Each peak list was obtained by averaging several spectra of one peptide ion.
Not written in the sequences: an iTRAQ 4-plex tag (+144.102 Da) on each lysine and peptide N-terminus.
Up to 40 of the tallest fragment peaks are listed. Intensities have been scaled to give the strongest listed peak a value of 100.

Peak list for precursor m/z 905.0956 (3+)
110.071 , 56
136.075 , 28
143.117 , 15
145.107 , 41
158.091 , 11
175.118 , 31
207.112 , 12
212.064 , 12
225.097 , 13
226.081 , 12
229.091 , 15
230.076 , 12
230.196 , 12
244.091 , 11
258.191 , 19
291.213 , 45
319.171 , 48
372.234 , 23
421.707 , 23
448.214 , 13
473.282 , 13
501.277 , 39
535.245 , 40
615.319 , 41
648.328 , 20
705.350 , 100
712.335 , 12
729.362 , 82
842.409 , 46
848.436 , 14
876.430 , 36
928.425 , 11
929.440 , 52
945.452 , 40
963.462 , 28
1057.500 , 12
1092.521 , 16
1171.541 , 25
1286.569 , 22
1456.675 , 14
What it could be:
* LNENNFSFFGIDNQSHGLSEGSR (prob. 99%)
Calculated monoisotopic mass: 2712.2650 Da
Matched intensity: 89%
Bonds covered: 19 of 22
Labelled peaks: y7 705.350; b5 729.362; imm. H 110.071; y9 929.440; y3 319.171; y8 842.409; cleaved tag 145.107; b4 615.319; y5 535.245; b7-H2O 945.452; b3 501.277; b6 876.430; y1 175.118; b7 963.462; y11 1171.541; y8++ 421.707; b2 372.234; y12 1286.569; y6 648.328; b1 258.191; b8-H2O 1092.521; NN internal 229.091; y14 1456.675; a6 848.436; a3 473.282; SH internal 225.097; y4 448.214; b5-NH3 712.335; a1 230.196; DN internal 230.076; y10 1057.500; NE-H2O internal 226.081; NE internal 244.091; y1-NH3 158.091

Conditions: Derived from Plasmodium falciparum. The experiment used HCD for fragmentation.